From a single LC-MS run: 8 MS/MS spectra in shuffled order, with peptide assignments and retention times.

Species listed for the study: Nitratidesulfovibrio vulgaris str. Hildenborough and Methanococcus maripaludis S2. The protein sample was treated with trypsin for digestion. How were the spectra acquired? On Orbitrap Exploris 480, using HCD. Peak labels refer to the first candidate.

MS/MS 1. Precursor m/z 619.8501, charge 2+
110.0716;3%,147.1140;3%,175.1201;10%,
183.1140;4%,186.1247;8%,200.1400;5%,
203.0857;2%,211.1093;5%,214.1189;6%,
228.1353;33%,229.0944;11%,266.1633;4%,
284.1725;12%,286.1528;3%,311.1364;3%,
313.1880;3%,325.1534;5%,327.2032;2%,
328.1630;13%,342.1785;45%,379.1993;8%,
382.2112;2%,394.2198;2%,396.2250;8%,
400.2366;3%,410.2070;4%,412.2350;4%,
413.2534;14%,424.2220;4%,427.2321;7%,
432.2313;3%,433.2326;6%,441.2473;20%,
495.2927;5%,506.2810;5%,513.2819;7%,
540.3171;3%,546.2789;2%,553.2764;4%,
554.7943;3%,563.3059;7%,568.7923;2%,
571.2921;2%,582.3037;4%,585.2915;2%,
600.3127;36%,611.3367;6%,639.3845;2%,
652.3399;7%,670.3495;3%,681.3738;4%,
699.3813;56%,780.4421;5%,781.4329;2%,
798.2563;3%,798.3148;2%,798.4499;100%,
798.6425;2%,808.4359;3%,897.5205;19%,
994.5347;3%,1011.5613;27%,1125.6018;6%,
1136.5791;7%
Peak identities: 147.1140 y1; 284.1725 y2; 412.2350 y3; 513.2819 y4; 600.3127 y5; 699.3813 y6; 798.4499 y7; 897.5205 y8; 1011.5613 y9; 506.2810 y9++; 1125.6018 y10; 563.3059 y10++; 228.1353 b2; 342.1785 b3; 441.2473 b4; 540.3171 b5; 639.3845 b6; 266.1633 y2-H2O; 394.2198 y3-H2O; 582.3037 y5-H2O; 681.3738 y6-H2O; 780.4421 y7-H2O; 994.5347 y9-NH3; 554.7943 y10-NH3++; 211.1093 b2-NH3; 325.1534 b3-NH3; 424.2220 b4-NH3; 200.1400 a2; 413.2534 a4; 611.3367 prec-NH3++; 186.1247 int NV-CO; 214.1189 int NV; 229.0944 int NN; 313.1880 int NVV; 328.1630 int NNV; 427.2321 int NNVV; 110.0716 imm. H
Suggested sequence: INNVVVSTQHK
Estimated confidence: 99%
RT (min): 10.1

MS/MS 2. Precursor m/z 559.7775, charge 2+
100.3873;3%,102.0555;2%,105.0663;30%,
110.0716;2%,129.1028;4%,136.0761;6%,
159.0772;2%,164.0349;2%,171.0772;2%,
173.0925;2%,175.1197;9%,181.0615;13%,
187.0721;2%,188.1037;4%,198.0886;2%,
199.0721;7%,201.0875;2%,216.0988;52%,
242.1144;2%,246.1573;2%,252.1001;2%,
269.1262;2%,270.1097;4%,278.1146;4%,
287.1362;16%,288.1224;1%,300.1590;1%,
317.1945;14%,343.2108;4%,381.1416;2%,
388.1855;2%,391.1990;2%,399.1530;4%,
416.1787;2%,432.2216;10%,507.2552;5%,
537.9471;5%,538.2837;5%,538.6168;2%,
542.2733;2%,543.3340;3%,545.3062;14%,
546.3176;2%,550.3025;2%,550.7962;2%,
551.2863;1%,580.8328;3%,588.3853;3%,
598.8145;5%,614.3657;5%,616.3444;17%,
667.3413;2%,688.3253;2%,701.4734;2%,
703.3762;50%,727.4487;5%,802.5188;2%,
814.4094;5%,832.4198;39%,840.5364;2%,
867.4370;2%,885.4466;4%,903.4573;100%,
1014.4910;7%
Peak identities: 175.1197 y1; 246.1573 y2; 317.1945 y3; 432.2216 y4; 545.3062 y5; 616.3444 y6; 703.3762 y7; 832.4198 y8; 903.4573 y9; 216.0988 b2; 287.1362 b3; 416.1787 b4; 300.1590 y6-NH3++; 814.4094 y8-H2O; 885.4466 y9-H2O; 1014.4910 y10-NH3; 507.2552 y10-H2O++; 198.0886 b2-H2O; 199.0721 b2-NH3; 269.1262 b3-H2O; 270.1097 b3-NH3; 399.1530 b4-NH3; 188.1037 a2; 388.1855 a4; 159.0772 int SA; 173.0925 int AE-CO; 187.0721 int DA; 201.0875 int AE; 288.1224 int AES; 102.0555 imm. E
Suggested sequence: SQAESALDAAR
Estimated confidence: 99%
Apparently also in the isolation window: GGYLIAPNGKK (2+), giving 278.1146 b3; 391.1990 b4; 614.3657 y6; 727.4487 y7; 840.5364 y8
RT (min): 13.6

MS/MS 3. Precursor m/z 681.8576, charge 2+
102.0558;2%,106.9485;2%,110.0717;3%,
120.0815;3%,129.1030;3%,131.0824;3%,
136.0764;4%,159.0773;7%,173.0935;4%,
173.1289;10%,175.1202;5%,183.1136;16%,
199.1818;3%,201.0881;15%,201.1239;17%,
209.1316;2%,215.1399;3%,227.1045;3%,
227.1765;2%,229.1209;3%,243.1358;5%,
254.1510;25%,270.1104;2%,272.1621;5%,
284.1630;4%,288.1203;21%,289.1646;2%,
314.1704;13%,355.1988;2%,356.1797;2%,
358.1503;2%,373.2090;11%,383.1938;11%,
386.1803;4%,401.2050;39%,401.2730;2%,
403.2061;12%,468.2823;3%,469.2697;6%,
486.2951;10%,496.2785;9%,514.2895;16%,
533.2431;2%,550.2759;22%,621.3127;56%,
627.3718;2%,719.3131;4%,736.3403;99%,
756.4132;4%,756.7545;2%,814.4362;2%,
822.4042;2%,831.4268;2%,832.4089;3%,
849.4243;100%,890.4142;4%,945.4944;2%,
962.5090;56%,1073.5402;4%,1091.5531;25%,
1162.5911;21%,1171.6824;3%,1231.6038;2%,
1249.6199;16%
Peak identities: 175.1202 y1; 289.1646 y2; 403.2061 y3; 550.2759 y4; 621.3127 y5; 736.3403 y6; 849.4243 y7; 962.5090 y8; 1091.5531 y9; 1162.5911 y10; 1249.6199 y11; 201.1239 b2; 272.1621 b3; 401.2050 b4; 514.2895 b5; 627.3718 b6; 386.1803 y3-NH3; 719.3131 y6-NH3; 1073.5402 y9-H2O; 1231.6038 y11-H2O; 183.1136 b2-H2O; 254.1510 b3-H2O; 383.1938 b4-H2O; 496.2785 b5-H2O; 173.1289 a2; 373.2090 a4; 486.2951 a5; 131.0824 int SA-CO; 159.0773 int SA; 173.0935 int AE-CO; 199.1818 int LL-CO; 201.0881 int AE; 215.1399 int EL-CO; 227.1765 int LL; 229.1209 int LD; 243.1358 int EL; 270.1104 int SAE-H2O; 288.1203 int SAE; 314.1704 int AEL; 102.0558 imm. E; 120.0815 imm. F
Suggested sequence: LSAELLDAFNNR
Estimated confidence: 99%
RT (min): 34.1

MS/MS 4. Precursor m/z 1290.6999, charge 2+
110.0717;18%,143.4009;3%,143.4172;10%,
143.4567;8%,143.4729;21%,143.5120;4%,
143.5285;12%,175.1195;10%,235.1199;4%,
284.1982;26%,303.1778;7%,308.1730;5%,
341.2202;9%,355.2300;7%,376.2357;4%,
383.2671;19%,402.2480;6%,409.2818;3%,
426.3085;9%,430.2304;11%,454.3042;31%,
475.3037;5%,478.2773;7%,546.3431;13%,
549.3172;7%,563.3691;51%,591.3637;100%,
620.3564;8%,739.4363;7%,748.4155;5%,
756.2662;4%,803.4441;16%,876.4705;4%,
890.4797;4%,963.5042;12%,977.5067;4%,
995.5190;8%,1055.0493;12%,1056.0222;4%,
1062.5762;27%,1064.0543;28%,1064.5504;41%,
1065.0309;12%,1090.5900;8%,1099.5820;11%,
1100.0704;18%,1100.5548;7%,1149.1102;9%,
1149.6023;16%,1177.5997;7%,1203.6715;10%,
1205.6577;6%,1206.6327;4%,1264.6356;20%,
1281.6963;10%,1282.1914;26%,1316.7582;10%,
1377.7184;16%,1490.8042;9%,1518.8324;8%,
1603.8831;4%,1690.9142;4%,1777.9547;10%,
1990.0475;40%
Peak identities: 175.1195 y1; 303.1778 y2; 402.2480 y3; 549.3172 y4; 620.3564 y5; 748.4155 y6; 876.4705 y7; 963.5042 y8; 1062.5762 y9; 1177.5997 y10; 1264.6356 y11; 1377.7184 y12; 1490.8042 y13; 1603.8831 y14; 1690.9142 y15; 1777.9547 y16; 1990.0475 y18; 995.5190 y18++; 1064.0543 y19++; 1099.5820 y20++; 1149.1102 y21++; 1205.6577 y22++; 284.1982 b3; 383.2671 b4; 454.3042 b5; 591.3637 b6; 803.4441 b8; 890.4797 b9; 977.5067 b10; 1090.5900 b11; 1203.6715 b12; 1316.7582 b13; 1518.8324 b15; 1055.0493 y19-H2O++; 426.3085 a5; 563.3691 a6; 1281.6963 prec-H2O++; 1282.1914 prec-NH3++; 235.1199 int HP; 308.1730 int VAH; 110.0717 imm. H; 1064.5504 y19++ isotope; 1149.6023 y21++ isotope
Suggested sequence: GIIVAHPDSSLLLSDVSQQAFVQR
Estimated confidence: 99%
RT (min): 36.0

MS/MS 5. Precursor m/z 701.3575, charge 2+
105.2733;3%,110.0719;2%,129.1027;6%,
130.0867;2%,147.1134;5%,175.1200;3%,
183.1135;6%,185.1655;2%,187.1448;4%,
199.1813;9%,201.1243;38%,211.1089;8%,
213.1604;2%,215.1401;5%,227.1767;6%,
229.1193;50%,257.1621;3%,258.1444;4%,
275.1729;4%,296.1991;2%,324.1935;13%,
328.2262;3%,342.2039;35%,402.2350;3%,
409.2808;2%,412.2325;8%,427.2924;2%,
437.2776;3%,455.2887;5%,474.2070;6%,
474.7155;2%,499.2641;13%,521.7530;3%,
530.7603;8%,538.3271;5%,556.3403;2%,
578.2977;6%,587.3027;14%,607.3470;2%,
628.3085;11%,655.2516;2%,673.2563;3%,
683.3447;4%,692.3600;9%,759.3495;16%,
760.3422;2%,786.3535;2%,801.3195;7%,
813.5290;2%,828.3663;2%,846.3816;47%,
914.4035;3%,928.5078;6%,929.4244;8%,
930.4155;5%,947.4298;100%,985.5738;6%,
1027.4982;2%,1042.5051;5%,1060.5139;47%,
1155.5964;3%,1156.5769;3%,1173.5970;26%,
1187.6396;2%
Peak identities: 147.1134 y1; 275.1729 y2; 412.2325 y3; 499.2641 y4; 628.3085 y5; 759.3495 y6; 846.3816 y7; 947.4298 y8; 1060.5139 y9; 530.7603 y9++; 1173.5970 y10; 587.3027 y10++; 229.1193 b2; 342.2039 b3; 455.2887 b4; 556.3403 b5; 129.1027 y1-H2O; 130.0867 y1-NH3; 257.1621 y2-H2O; 258.1444 y2-NH3; 828.3663 y7-H2O; 929.4244 y8-H2O; 1042.5051 y9-H2O; 521.7530 y9-H2O++; 1155.5964 y10-H2O; 1156.5769 y10-NH3; 578.2977 y10-H2O++; 211.1089 b2-H2O; 324.1935 b3-H2O; 437.2776 b4-H2O; 538.3271 b5-H2O; 201.1243 a2; 427.2924 a4; 692.3600 prec-H2O++; 185.1655 int VL-CO; 187.1448 int LT-CO; 199.1813 int LL-CO; 213.1604 int VL; 215.1401 int LT; 227.1767 int LL; 328.2262 int LLT; 110.0719 imm. H
Suggested sequence: EVLLTSMESHQK
Estimated confidence: 99%
RT (min): 19.2

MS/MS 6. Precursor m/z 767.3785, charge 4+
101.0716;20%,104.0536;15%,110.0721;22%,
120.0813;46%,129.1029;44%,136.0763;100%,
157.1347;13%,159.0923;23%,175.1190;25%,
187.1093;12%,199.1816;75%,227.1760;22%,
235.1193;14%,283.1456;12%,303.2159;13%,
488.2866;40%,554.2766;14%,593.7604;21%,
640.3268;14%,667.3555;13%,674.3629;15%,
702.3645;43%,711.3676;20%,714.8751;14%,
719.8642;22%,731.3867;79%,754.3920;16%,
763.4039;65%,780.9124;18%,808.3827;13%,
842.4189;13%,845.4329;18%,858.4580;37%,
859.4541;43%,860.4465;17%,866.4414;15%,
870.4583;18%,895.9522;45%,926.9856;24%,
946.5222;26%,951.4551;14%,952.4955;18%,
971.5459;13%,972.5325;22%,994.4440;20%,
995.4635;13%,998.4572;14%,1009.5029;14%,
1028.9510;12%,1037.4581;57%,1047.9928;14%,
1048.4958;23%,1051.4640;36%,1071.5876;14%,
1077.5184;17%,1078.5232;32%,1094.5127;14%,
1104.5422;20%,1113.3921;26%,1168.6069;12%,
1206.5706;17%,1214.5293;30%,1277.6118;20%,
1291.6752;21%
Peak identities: 175.1190 y1; 488.2866 y4; 674.3629 y5; 731.3867 y6; 859.4541 y7; 972.5325 y8; 1071.5876 y9; 1291.6752 y11; 714.8751 y12++; 763.4039 y13++; 870.4583 y15++; 926.9856 y16++; 808.3827 b7; 994.4440 b9; 1051.4640 b10; 1214.5293 b11; 998.4572 b18++; 1047.9928 b19++; 1104.5422 b20++; 842.4189 y7-NH3; 754.3920 y13-H2O++; 101.0716 a2; 235.1193 int PH; 554.2766 int PHGYV; 667.3555 int PHGYVL; 110.0721 imm. H; 120.0813 imm. F; 136.0763 imm. Y; 159.0923 imm. W; 1048.4958 b19++ isotope
Suggested sequence: AGNFRFDADGYLVDPHGYVLQGWAIER
Estimated confidence: 99%
RT (min): 39.3

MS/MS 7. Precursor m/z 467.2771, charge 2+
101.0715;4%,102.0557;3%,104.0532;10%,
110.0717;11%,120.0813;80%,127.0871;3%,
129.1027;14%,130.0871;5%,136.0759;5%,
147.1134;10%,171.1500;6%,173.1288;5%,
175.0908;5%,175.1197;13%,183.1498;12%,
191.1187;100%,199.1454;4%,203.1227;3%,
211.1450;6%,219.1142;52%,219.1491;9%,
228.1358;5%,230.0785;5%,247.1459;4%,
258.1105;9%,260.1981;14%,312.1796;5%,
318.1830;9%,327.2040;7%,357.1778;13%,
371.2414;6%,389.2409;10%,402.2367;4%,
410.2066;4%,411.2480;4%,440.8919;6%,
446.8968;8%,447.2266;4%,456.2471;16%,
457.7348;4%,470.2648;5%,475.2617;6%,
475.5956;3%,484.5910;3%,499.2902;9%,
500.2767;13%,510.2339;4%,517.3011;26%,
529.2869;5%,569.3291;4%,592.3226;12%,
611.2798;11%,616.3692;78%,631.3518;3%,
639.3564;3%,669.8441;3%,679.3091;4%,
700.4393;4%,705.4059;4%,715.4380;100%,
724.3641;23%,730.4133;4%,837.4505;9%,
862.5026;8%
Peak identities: 147.1134 y1; 260.1981 y2; 389.2409 y3; 517.3011 y4; 616.3692 y5; 715.4380 y6; 862.5026 y7; 219.1142 b2; 318.1830 b3; 129.1027 y1-H2O; 130.0871 y1-NH3; 499.2902 y4-H2O; 500.2767 y4-NH3; 191.1187 a2; 171.1500 int VV-CO; 199.1454 int VV; 219.1491 int FV-CO; 228.1358 int VQ; 247.1459 int FV; 258.1105 int QE; 327.2040 int VVQ; 357.1778 int VQE; 456.2471 int VVQE; 470.2648 int VQEL; 101.0715 imm. Q; 102.0557 imm. E; 120.0813 imm. F
Suggested sequence: AFVVQELK
Estimated confidence: 99%
RT (min): 24.6

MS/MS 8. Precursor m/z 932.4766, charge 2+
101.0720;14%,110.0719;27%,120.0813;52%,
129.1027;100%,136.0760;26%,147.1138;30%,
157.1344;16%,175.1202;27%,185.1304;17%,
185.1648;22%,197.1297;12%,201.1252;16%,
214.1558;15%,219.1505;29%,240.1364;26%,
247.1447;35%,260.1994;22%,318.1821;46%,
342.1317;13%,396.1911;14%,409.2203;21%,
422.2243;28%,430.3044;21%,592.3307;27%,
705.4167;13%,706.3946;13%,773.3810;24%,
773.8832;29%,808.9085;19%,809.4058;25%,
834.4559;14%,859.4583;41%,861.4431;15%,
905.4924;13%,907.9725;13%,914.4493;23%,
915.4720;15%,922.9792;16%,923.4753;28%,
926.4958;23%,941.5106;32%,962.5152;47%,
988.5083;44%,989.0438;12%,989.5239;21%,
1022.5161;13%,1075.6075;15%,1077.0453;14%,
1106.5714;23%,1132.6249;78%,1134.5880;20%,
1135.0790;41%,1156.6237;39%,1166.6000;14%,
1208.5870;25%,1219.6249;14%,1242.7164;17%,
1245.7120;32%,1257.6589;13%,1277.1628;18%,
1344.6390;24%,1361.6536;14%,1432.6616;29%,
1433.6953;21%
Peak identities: 147.1138 y1; 422.2243 y4; 592.3307 y6; 705.4167 y7; 834.4559 y8; 905.4924 y9; 962.5152 y10; 1075.6075 y11; 1132.6249 y12; 1245.7120 y13; 129.1027 y1-H2O; 923.4753 prec-H2O++; 101.0720 imm. Q; 120.0813 imm. F
Suggested sequence: FNDGGQLGLGAEIGISTSK
Estimated confidence: 99%
RT (min): 31.8